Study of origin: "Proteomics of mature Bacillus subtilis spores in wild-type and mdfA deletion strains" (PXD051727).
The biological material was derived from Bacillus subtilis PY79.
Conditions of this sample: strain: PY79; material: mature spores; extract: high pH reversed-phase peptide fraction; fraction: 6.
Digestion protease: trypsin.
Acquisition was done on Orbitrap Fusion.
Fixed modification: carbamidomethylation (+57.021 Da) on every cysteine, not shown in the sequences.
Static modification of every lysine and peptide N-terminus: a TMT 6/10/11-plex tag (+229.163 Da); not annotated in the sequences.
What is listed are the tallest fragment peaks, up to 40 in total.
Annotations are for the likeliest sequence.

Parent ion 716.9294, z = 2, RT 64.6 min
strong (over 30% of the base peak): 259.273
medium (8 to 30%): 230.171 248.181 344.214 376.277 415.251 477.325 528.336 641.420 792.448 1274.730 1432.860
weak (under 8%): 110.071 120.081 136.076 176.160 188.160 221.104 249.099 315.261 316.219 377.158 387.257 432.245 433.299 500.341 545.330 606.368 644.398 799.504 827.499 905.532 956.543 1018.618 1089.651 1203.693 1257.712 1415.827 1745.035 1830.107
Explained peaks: 376.277 [y1 +K] | 477.325 [y2 +T] | 606.368 [y3 +E] | 792.448 [y4 +W] | 905.532 [y5 +L] | 1018.618 [y6 +L] | 1089.651 [y7 +A] | 545.330 [y7++] | 344.214 [b1 +N] | 415.251 [b2 +A] | 528.336 [b3 +L] | 641.420 [b4 +L] | 827.499 [b5 +W] | 956.543 [b6 +E] | 316.219 [a1] | 387.257 [a2] | 500.341 [a3] | 799.504 [a5] | 1432.860 [prec] | 230.171 [tag ion]
Sequences that fit:
1. NALLWETK (0.99)
Elemental formula: C61[13C]8H111N13[15N]2O17
Bonds covered: 7 of 7
Source protein: Transcription antiterminator LicT (licT, P39805)
Observed mass: 1431.844 Da
Residues the ladder does not order: none